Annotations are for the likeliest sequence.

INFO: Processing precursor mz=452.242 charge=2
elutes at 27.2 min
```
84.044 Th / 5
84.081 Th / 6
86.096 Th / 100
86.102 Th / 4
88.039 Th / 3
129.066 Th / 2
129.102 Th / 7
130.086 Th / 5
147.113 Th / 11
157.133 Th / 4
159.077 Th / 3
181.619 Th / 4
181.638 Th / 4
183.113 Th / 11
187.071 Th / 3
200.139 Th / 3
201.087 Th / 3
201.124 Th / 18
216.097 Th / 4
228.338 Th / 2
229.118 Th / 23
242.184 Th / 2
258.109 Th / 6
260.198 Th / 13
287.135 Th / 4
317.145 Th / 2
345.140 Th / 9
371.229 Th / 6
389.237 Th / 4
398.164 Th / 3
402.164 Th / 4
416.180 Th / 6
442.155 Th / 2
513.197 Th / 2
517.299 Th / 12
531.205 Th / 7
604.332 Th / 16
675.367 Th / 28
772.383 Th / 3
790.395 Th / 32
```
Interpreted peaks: immonium E-H2O (84.044); immonium K-NH3 (84.081); immonium L/I (86.096); immonium D (88.039); GA internal (129.066); y(1)-H2O (129.102); y(1)-NH3 (130.086); y(1) (147.113); AS internal (159.077); DA internal (187.071); AE internal (201.087); a(2) (201.124); ASG internal (216.097); b(2) (229.118); y(2)-H2O (242.184); GAE internal (258.109); y(2) (260.198); ASGA internal (287.135); SGAE internal (345.140); y(3)-H2O (371.229); y(3) (389.237); y(5) (517.299); y(6) (604.332); y(7) (675.367); y(8)-H2O (772.383); y(8) (790.395)
Rank 1: IDASGAEIK
Assignment confidence: near certain
Modifications: none
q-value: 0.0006
Protein match: (thale cress) hypothetical protein (At4g39150, A0A384LIF6)
Organism: Arabidopsis thaliana

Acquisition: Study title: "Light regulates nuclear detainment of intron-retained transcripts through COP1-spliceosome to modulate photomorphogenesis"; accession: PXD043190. Source organism: Arabidopsis thaliana. The sample: genotype: DCS1 overexpression (YFP tag); treatment: immunoprecipitation bait DCS1 (YFP tag). Peptides were generated by digestion with trypsin. Fragmentation by HCD; spectra measured on Orbitrap Fusion.